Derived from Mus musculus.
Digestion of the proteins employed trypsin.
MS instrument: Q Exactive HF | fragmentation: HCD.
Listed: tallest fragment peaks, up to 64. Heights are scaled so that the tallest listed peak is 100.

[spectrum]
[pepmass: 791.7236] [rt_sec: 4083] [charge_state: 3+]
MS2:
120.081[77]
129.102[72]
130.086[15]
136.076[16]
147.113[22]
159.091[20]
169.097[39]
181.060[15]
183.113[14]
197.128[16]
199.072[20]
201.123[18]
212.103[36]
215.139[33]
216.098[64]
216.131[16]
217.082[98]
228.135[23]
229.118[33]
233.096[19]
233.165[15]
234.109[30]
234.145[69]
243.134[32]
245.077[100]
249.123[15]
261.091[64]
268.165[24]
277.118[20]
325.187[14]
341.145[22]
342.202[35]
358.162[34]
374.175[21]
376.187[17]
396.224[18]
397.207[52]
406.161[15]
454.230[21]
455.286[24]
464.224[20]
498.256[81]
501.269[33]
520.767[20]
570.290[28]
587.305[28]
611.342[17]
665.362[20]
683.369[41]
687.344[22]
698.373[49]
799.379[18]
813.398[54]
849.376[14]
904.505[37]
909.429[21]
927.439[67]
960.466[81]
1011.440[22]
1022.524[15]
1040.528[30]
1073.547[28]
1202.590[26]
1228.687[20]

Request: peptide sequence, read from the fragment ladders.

The precursor appears at m/z 791.7236 with charge 3+; its neutral mass is 2372.149 Da.

y series from the C-terminal end, starting value H2O + H+ (19.018):
y1 147.113: +128.095 = K
y2 234.145: +87.032 = S
y3 397.207: +163.062 = Y
y4 498.256: +101.049 = T
y5 611.342: +113.086 = L/I
y6 698.373: +87.031 = S
y7 813.398: +115.025 = D
y8 960.466: +147.068 = F
y9 1073.547: +113.081 = L/I
y10 1202.590: +129.043 = E
Gap from the last y ion to MH+: 1170.57 = a gap, not read here

b ladder, starting at 1.007 for a proton, read from the N-terminus:
b2 245.077: +244.070 = a gap, perhaps D + E, or M(+15.99) + P
b3 358.162: +113.085 = L/I
b5 587.305: +229.143 = a gap, perhaps K + T
b7 799.379: +212.074 = a gap, perhaps D + P
b8 927.439: +128.060 = Q
b9 1040.528: +113.089 = L/I

Between the cleavages of b 1040.528 and y 1202.590, by the precursor mass: 131.05 = M

The steps fix [244.070 Da]L[229.143 Da][212.074 Da]QLMELFDSLTYSK, where a mass stands for residues that they leave open. L = Leu or Ile.

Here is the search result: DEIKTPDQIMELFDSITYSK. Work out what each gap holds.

Gap 244.070 -> DE (244.070)
Gap 229.143 -> KT (229.143)
Gap 212.074 -> PD (212.080)
Its calculated mass is 2372.146 Da, and the precursor gives 2372.149.

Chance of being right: 0.99
Assigned peaks:
- 120.081: F immonium
- 129.102: y1-H2O
- 130.086: y1-NH3
- 136.076: Y immonium
- 147.113: y1
- 183.113: int SI-H2O
- 197.128: int IT-H2O
- 201.123: int SI
- 215.139: int IT
- 216.131: y2-H2O
- 217.082: a2
- 233.096: int ME-CO
- 234.145: y2
- 243.134: int EI
- 245.077: b2
- 261.091: int ME
- 341.145: int PDQ
- 358.162: b3
- 374.175: int IME
- 376.187: int LFD
- 397.207: y3
- 454.230: int PDQI
- 464.224: b8 2+
- 498.256: y4
- 520.767: b9 2+
- 587.305: b5
- 611.342: y5
- 698.373: y6
- 799.379: b7
- 813.398: y7
- 909.429: b8-H2O
- 927.439: b8
- 960.466: y8
- 1022.524: b9-H2O
- 1040.528: b9
- 1073.547: y9
- 1202.590: y10